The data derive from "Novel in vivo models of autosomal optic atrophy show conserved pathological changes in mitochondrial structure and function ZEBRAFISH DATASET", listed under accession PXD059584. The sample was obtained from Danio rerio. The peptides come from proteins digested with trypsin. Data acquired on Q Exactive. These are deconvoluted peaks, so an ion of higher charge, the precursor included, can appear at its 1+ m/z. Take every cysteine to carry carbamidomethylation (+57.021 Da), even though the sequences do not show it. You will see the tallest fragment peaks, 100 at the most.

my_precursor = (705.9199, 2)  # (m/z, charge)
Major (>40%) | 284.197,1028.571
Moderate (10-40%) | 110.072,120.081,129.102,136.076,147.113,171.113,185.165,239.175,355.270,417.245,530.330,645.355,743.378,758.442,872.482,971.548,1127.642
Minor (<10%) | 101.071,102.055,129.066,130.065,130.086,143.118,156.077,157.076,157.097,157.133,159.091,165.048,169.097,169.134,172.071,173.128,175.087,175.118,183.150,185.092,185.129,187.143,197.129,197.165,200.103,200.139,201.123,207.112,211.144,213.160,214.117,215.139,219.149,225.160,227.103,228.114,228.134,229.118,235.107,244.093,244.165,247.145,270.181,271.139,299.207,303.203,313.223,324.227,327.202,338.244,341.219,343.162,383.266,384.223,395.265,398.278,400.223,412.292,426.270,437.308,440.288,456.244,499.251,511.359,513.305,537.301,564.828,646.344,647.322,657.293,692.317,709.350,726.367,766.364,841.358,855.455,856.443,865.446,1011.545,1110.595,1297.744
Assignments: 129.102 y1-18 | 130.086 y1-17 | 143.118 a2 | 147.113 y1 | 157.097 int. VG | 171.113 b2 | 172.071 int. NG | 185.165 int. LV-28 | 200.139 int. NL-28 | 201.123 int. LD-28 | 213.160 int. LV | 214.117 int. VN | 228.134 int. NL | 229.118 int. LD | 270.181 int. GLV | 271.139 int. GVN | 284.197 b3 | 303.203 y3 | 327.202 int. VNL | 343.162 int. NLD | 355.270 a4 | 383.266 b4 | 384.223 int. GVNL | 400.223 y4-17 | 412.292 a5 | 417.245 y4 | 440.288 b5 | 456.244 int. NLDL | 513.305 y5-17 | 530.330 y5 | 645.355 y6 | 758.442 y7 | 855.455 y8-17 | 872.482 y8 | 971.548 y9 | 1011.545 y10-17 | 1028.571 y10 | 1127.642 y11 | 1297.744 y13
Call: LGLVGVNLDLNGVK - 99%
Modifications: none; Molecular formula: C63H111N17O19; Theoretical neutral mass: 1409.8242 Da; Error: +0.7 ppm; Bond coverage: 12 of 13; Species: Danio rerio; Neutral mass: 1409.825 Da